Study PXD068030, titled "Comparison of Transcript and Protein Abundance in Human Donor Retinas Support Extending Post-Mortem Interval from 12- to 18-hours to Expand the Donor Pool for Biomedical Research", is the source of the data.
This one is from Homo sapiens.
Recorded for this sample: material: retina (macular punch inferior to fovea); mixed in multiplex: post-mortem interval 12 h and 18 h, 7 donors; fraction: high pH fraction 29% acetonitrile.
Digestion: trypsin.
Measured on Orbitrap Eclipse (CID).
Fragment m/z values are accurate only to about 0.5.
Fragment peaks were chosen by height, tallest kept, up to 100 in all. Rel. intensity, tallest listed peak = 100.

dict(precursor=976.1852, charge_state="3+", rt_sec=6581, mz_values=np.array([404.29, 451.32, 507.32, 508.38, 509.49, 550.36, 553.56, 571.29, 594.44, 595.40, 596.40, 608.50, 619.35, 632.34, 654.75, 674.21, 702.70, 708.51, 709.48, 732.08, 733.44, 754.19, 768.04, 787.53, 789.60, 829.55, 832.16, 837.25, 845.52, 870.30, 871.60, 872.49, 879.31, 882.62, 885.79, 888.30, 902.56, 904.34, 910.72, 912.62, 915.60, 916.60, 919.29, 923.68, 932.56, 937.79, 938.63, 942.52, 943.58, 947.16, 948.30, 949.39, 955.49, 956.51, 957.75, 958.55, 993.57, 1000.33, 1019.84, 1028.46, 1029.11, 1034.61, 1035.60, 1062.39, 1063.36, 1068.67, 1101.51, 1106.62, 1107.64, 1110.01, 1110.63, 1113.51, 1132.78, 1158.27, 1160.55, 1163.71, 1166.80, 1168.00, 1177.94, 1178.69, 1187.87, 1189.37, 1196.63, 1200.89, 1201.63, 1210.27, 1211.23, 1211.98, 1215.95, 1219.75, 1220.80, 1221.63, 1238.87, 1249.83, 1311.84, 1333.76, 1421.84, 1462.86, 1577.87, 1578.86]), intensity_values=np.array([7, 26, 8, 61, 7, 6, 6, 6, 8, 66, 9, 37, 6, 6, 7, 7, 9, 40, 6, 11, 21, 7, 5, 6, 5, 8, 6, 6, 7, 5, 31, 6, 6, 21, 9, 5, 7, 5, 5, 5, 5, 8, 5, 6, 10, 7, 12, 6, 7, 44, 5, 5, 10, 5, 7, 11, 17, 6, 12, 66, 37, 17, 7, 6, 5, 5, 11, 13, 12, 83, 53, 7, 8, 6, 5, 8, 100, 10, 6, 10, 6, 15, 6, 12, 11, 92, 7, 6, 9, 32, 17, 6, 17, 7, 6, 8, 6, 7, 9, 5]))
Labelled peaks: b16^2 1166.80; b17^2 1210.27; b15^2 1110.01; b14^2 1028.46; y3 595.40; y2 508.38; b13^2 947.16; y4 708.51; b8 1219.75; y5 871.60; y1 451.32; b4 733.44; b12^2 882.62; y6 1034.61; b8 M+1 1220.80; b6 993.57; b18^2 1238.87; b7 1106.62; b10^2 732.08; y13-18^2 958.55; y3 M+1 596.40; b11 1577.87; y7 1163.71; b9 1333.76; b1 404.29; y6 M+1 1035.60; b10 1462.86; y2 M+1 509.49; y4 M+1 709.48; y5 M+1 872.49; b3 632.34; b11 M+1 1578.86; b11^2 789.60
Leading candidate: (+304.21)-VLDTPYLLNEDWEYYLSGK(+304.21)
Match probability: 0.99
Mods: a TMTpro tag on the N-terminus and a TMTpro tag on K19
Precursor error: +1.4 ppm
Intensity explained: 60%
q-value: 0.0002
Taxon: Homo sapiens